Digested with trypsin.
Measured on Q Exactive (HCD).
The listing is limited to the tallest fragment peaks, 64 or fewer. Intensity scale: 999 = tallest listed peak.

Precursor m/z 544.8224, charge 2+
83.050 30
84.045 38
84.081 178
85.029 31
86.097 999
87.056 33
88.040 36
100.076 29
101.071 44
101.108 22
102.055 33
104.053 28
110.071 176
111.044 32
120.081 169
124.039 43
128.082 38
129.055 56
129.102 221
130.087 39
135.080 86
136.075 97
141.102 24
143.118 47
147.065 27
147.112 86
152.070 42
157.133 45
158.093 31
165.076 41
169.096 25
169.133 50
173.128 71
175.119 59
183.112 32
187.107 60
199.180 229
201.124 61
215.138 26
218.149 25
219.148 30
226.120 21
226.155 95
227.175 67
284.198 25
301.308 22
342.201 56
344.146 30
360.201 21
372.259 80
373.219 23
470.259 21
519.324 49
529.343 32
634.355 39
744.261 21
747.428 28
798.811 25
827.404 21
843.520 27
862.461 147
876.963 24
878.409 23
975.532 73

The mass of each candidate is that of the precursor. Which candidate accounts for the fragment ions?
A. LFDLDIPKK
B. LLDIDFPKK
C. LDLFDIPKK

Candidate B. Matched b and y fragment ions: 3 for A, 9 for B and 5 for C.

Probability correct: 99%
What each peak is:
imm(L/I): 86.097
a2: 199.180
y1-H2O: 129.102
imm(K-NH3): 84.081
imm(F): 120.081
y7: 862.461
int(PK): 226.155
y1: 147.112
y3: 372.259
y8: 975.532
b2: 227.175
b3: 342.201
y4: 519.324
y1-NH3: 130.087
y5: 634.355
imm(D): 88.040
int(DID): 344.146
y6: 747.428
int(FPK): 373.219
imm(K): 101.108